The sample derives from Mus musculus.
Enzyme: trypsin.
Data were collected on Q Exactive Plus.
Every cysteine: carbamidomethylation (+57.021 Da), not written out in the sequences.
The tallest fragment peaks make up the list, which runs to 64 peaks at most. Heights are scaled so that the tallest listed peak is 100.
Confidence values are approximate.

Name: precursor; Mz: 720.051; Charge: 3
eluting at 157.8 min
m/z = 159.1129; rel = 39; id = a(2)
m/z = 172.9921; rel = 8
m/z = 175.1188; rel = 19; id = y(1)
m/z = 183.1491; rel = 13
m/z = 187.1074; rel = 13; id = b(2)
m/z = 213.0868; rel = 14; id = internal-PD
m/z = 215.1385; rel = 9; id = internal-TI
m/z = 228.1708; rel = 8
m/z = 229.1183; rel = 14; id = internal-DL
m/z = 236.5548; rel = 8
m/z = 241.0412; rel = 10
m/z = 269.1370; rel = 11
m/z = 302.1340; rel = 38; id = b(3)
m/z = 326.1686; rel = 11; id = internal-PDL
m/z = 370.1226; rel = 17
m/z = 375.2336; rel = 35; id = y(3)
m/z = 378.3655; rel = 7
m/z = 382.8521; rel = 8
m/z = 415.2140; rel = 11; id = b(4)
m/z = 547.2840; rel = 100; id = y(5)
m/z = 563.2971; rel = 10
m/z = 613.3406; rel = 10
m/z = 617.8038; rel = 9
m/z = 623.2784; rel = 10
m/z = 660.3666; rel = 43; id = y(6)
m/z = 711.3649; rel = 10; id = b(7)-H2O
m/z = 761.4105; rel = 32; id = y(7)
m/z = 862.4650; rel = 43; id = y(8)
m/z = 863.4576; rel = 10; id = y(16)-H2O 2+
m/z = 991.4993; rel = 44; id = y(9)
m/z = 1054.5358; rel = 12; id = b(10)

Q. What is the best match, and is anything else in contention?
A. SVDLLNSPDLLETTIGDVTR
Chance of being right: 90%